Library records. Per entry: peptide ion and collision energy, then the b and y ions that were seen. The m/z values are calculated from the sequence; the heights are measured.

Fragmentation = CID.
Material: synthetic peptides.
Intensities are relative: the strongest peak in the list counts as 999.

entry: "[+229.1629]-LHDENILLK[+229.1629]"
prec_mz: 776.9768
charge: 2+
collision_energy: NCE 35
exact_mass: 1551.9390
msms:
- [343.254, 230, "b1"]
- [376.276, 450, "y1"]
- [419.716, 50, "b5^2"]
- [476.258, 50, "b6^2"]
- [480.313, 220, "b2"]
- [489.360, 340, "y2"]
- [532.801, 20, "b7^2"]
- [595.340, 999, "b3"]
- [602.444, 350, "y3"]
- [605.853, 270, "y8^2"]
- [715.528, 110, "y4"]
- [724.383, 190, "b4"]
- [829.571, 250, "y5"]
- [838.426, 180, "b5"]
- [951.510, 290, "b6"]
- [958.613, 939, "y6"]
- [1064.594, 300, "b7"]
- [1073.640, 360, "y7"]
- [1177.678, 290, "b8"]
- [1210.699, 490, "y8"]

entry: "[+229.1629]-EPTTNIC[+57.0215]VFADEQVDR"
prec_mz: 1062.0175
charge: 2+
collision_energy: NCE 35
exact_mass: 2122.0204
msms:
- [359.213, 519, "b1"]
- [389.214, 58, "y3"]
- [456.266, 19, "b2"]
- [490.228, 38, "y8^2"]
- [517.273, 211, "y4"]
- [557.313, 115, "b3"]
- [646.315, 788, "y5"]
- [658.361, 115, "b4"]
- [761.342, 154, "y6"]
- [772.404, 403, "b5"]
- [783.865, 38, "y13^2"]
- [832.380, 192, "y7"]
- [834.388, 58, "y14^2"]
- [882.915, 269, "y15^2"]
- [885.488, 250, "b6"]
- [979.448, 519, "y8"]
- [1045.519, 384, "b7"]
- [1078.516, 192, "y9"]
- [1144.587, 307, "b8"]
- [1238.547, 519, "y10"]
- [1291.655, 250, "b9"]
- [1351.631, 269, "y11"]
- [1362.693, 154, "b10"]
- [1465.674, 135, "y12"]
- [1477.719, 672, "b11"]
- [1566.722, 115, "y13"]
- [1606.762, 115, "b12"]
- [1734.821, 19, "b13"]
- [1764.822, 999, "y15"]
- [1833.889, 58, "b14"]
- [1948.916, 403, "b15"]

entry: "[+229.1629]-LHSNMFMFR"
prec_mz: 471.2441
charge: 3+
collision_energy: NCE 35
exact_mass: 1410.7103
msms:
- [175.119, 40, "y1"]
- [227.118, 150, "y3^2"]
- [240.660, 190, "b2^2"]
- [284.176, 140, "b3^2"]
- [300.652, 20, "y4^2"]
- [322.187, 140, "y2"]
- [341.198, 999, "b4^2"]
- [343.254, 140, "b1"]
- [366.172, 30, "y5^2"]
- [406.718, 420, "b5^2"]
- [423.193, 10, "y6^2"]
- [453.228, 549, "y3"]
- [480.313, 430, "b2"]
- [535.239, 10, "y8^2"]
- [545.772, 40, "b7^2"]
- [567.345, 50, "b3"]
- [600.296, 729, "y4"]
- [619.307, 20, "b8^2"]
- [681.388, 40, "b4"]
- [731.337, 310, "y5"]
- [812.429, 30, "b5"]
- [845.380, 90, "y6"]
- [932.412, 40, "y7"]

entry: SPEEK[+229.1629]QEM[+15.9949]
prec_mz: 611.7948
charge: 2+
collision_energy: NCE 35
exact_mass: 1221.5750
msms:
- [185.092, 30, "b2"]
- [295.096, 151, "y2"]
- [314.135, 61, "b3"]
- [423.154, 91, "y3"]
- [443.177, 91, "b4"]
- [455.231, 30, "y5^2"]
- [464.750, 333, "b6^2"]
- [519.752, 424, "y6^2"]
- [529.272, 999, "b7^2"]
- [568.279, 484, "y7^2"]
- [780.412, 242, "y4"]
- [800.435, 726, "b5"]
- [909.455, 212, "y5"]
- [928.494, 545, "b6"]
- [1038.497, 121, "y6"]
- [1057.536, 363, "b7"]

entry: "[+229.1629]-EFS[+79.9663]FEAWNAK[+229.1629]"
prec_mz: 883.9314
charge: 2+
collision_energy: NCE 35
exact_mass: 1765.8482
msms:
- [359.213, 400, "b1"]
- [376.276, 999, "y1"]
- [447.313, 210, "y2"]
- [474.261, 110, "y6^2"]
- [506.281, 250, "b2"]
- [561.356, 260, "y3"]
- [631.294, 20, "y8^2"]
- [673.280, 150, "b3"]
- [704.829, 200, "y9^2"]
- [747.435, 519, "y4"]
- [818.472, 569, "y5"]
- [820.348, 679, "b4"]
- [947.515, 260, "y6"]
- [949.391, 270, "b5"]
- [1020.428, 230, "b6"]
- [1094.583, 629, "y7"]
- [1206.507, 120, "b7"]
- [1261.582, 100, "y8"]
- [1320.550, 60, "b8"]
- [1391.587, 200, "b9"]
- [1408.650, 150, "y9"]

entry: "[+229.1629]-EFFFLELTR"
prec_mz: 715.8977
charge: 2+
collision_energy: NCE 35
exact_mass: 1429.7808
msms:
- [259.650, 40, "y4^2"]
- [276.167, 20, "y2"]
- [359.213, 260, "b1"]
- [389.251, 320, "y3"]
- [389.727, 20, "y6^2"]
- [506.281, 180, "b2"]
- [518.293, 70, "y4"]
- [631.377, 110, "y5"]
- [653.350, 330, "b3"]
- [778.446, 220, "y6"]
- [800.418, 649, "b4"]
- [913.502, 480, "b5"]
- [925.514, 330, "y7"]
- [1042.545, 999, "b6"]
- [1072.583, 669, "y8"]
- [1155.629, 270, "b7"]
- [1256.676, 160, "b8"]

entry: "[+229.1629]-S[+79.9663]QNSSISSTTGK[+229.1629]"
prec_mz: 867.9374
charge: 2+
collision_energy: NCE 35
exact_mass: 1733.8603
msms:
- [376.276, 100, "y1"]
- [397.169, 50, "b1"]
- [433.297, 80, "y2"]
- [461.774, 20, "y7^2"]
- [505.290, 20, "y8^2"]
- [525.227, 10, "b2"]
- [534.345, 80, "y3"]
- [635.393, 70, "y4"]
- [639.270, 60, "b3"]
- [669.857, 30, "y11^2"]
- [722.425, 110, "y5"]
- [726.302, 30, "b4"]
- [809.457, 999, "y6"]
- [813.334, 60, "b5"]
- [922.541, 90, "y7"]
- [926.418, 30, "b6"]
- [1009.573, 100, "y8"]
- [1013.450, 10, "b7"]
- [1096.605, 60, "y9"]
- [1210.648, 70, "y10"]
- [1302.578, 20, "b10"]
- [1338.706, 60, "y11"]
- [1359.599, 20, "b11"]

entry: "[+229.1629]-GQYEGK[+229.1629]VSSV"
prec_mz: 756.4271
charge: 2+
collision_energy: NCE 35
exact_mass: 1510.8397
msms:
- [287.192, 40, "b1"]
- [415.250, 90, "b2"]
- [561.321, 400, "b6^2"]
- [578.314, 70, "b3"]
- [610.856, 410, "b7^2"]
- [654.372, 370, "b8^2"]
- [697.888, 280, "b9^2"]
- [707.356, 999, "b4"]
- [748.477, 40, "y5"]
- [764.378, 20, "b5"]
- [805.498, 240, "y6"]
- [934.541, 90, "y7"]
- [1097.604, 100, "y8"]
- [1225.663, 20, "y9"]